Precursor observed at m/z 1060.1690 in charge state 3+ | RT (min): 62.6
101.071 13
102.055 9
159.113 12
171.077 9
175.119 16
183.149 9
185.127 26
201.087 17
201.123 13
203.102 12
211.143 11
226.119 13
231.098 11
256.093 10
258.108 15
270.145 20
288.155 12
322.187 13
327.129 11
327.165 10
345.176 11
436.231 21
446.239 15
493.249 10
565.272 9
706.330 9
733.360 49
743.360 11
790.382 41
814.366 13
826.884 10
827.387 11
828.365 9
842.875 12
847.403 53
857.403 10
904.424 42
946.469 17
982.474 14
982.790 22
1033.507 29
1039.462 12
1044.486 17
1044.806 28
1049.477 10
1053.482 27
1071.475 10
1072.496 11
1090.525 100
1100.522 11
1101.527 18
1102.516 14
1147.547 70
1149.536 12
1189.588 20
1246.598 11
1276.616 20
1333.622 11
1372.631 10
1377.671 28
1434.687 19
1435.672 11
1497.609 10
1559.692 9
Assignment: TEQGGAHFSVSSLAE(+57.02)GSVTSVGSVNPAENFR
Estimated probability: 30%
Next best: TEQGGAH(+57.02)FSVSSLAEGSVTSVGSVNPAENFR 20%
The peaks do not settle the modification site.
Assignments for the leading candidate:
101.071 13 immonium Q
102.055 9 immonium E
159.113 12 n/a
171.077 9 n/a
175.119 16 y(1)
183.149 9 n/a
185.127 26 n/a
201.087 17 n/a
201.123 13 n/a
203.102 12 a(2)
211.143 11 n/a
226.119 13 n/a
231.098 11 b(2)
256.093 10 n/a
258.108 15 n/a
270.145 20 SSL-H2O internal
288.155 12 SSL internal
322.187 13 y(2)
327.129 11 n/a
327.165 10 n/a
345.176 11 GSVT internal
436.231 21 y(3)
446.239 15 n/a
493.249 10 n/a
565.272 9 y(4)
706.330 9 n/a
733.360 49 y(6)
743.360 11 n/a
790.382 41 n/a
814.366 13 n/a
826.884 10 n/a
827.387 11 n/a
828.365 9 b(8)
842.875 12 b(17)-H2O²⁺
847.403 53 y(7)
857.403 10 n/a
904.424 42 n/a
946.469 17 y(8)
982.474 14 n/a
982.790 22 n/a
1033.507 29 y(9)
1039.462 12 n/a
1044.486 17 n/a
1044.806 28 n/a
1049.477 10 n/a
1053.482 27 n/a
1071.475 10 n/a
1072.496 11 y(10)-H2O
1090.525 100 y(10)
1100.522 11 n/a
1101.527 18 n/a
1102.516 14 n/a
1147.547 70 n/a
1149.536 12 n/a
1189.588 20 y(11)
1246.598 11 n/a
1276.616 20 y(12)
1333.622 11 n/a
1372.631 10 b(14)
1377.671 28 y(13)
1434.687 19 n/a
1435.672 11 n/a
1497.609 10 n/a
1559.692 9 n/a

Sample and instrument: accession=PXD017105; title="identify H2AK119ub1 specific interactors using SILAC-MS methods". Sample origin: Homo sapiens. Conditions of this sample: strain: HEK293T; material: nuclear extract pull-down; extract: mononucleosome pull-down, in-gel digest; bait: H2AK119ub1 mononucleosome and unmodified H2A mononucleosome mixed. Digestion was done with trypsin. Peptides were fragmented with HCD and the spectra were recorded on Q Exactive.